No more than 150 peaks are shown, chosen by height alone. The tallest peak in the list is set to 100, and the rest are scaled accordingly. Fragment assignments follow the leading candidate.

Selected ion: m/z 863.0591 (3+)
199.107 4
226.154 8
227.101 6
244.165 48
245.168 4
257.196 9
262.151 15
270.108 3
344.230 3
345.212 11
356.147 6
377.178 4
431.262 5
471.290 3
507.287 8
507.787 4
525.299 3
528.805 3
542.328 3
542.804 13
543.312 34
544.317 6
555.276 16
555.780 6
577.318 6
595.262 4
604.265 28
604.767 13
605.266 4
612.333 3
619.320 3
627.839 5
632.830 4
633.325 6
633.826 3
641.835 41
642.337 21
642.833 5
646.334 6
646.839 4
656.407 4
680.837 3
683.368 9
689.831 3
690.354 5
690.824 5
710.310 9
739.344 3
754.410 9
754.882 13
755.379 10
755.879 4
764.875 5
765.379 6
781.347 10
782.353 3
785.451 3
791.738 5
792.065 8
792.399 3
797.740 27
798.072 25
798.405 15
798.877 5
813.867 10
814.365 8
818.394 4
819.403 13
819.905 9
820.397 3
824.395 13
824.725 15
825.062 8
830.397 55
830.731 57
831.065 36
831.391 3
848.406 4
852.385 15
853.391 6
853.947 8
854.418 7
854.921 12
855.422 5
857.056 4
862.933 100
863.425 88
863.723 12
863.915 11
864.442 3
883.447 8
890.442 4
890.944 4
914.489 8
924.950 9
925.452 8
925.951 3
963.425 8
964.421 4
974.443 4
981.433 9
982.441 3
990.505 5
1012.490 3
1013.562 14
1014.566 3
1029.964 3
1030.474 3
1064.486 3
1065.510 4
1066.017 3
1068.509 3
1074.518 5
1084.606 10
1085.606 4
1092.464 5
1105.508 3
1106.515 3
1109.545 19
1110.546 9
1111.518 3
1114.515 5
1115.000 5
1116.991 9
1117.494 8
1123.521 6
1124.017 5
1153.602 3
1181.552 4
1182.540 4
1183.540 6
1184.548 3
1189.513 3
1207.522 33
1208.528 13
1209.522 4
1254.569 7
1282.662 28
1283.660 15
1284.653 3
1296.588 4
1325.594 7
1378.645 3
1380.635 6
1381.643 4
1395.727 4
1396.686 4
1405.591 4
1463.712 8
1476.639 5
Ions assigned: 244.165 y2 +PK, 345.212 y3 +T, 543.312 y5 +PT, 710.310 y6 +S[+79.9663], 781.347 y7 +A, 852.385 y8 +A, 981.433 y9 +E, 1207.522 y11 +PE, 604.265 y11^2, 257.196 b2 +KK, 344.230 b3 +S, 431.262 b4 +S, 656.407 b6 +PK, 785.451 b7 +E, 914.489 b8 +E, 1013.562 b9 +V, 507.287 b9^2, 1084.606 b10 +A, 542.804 b10^2, 1380.635 b12 +S[+79.9663]E, 690.824 b12^2, 739.344 b13^2 +P, 226.154 y2-18, 525.299 y5-18, 612.333 y6-98, 683.368 y7-98, 754.410 y8-98, 883.447 y9-98, 963.425 y9-18, 1012.490 y10-98, 1092.464 y10-18, 1109.545 y11-98, 1189.513 y11-18, 555.276 y11-98^2, 595.262 y11-18^2, 1405.591 y13-98, 1476.639 y14-98, 1029.964 y19-98^2, 1116.991 y21-98^2, 577.318 b11-98^2, 1282.662 b12-98, 641.835 b12-98^2, 690.354 b13-98^2, 754.882 b14-98^2, 819.403 b15-98^2, 854.921 b16-98^2, 890.442 b17-98^2, 1123.521 b21-98^2, 830.397 parent-98^3, 857.056 parent-18^3, 199.107 internal PT, 227.101 internal EP, 356.147 internal EPE, 245.168 y2+i, 507.787 b9^2+i, 544.317 y5+i, 555.780 y11-98^2+i, 604.767 y11^2+i, 605.266 y11^2+2i, 642.337 b12-98^2+i, 642.833 b12-98^2+2i, 755.379 b14-98^2+i, 755.879 b14-98^2+2i, 782.353 y7+i, 819.905 b15-98^2+i, 820.397 b15-98^2+2i, 830.731 parent-98^3+i, 831.065 parent-98^3+2i, 831.391 parent-98^3+3i, 853.391 y8+i, 855.422 b16-98^2+i, 890.944 b17-98^2+i, 964.421 y9-18+i, 982.441 y9+i, 1014.566 b9+i, 1030.474 y19-98^2+i, 1085.606 b10+i, 1110.546 y11-98+i, 1117.494 y21-98^2+i, 1124.017 b21-98^2+i, 1208.528 y11+i, 1209.522 y11+2i, 1283.660 b12-98+i, 1284.653 b12-98+2i, 1381.643 b12+i
Call: KKSSPKEEVAS[+79.9663]EPEEAAS[+79.9663]PTTPK
Probability correct: 98%
Other candidates: none in contention
Modified residues: phosphorylation on S11 and phosphorylation on S18 | Monoisotopic mass: 2586.1503 Da | Error: +2.0 ppm | Protein match: Nucleolar protein 56 (Nop56, Q9D6Z1) | Measured neutral mass: 2586.155 Da

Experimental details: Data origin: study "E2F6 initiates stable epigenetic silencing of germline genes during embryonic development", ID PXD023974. Sample: Mus musculus. The sample: strain: E14TG2a embryonic stem cells; material: nuclear extract; genotype: control (no tagged E2F6); treatment: anti-HA immunoprecipitation. The instrument was Q Exactive Plus.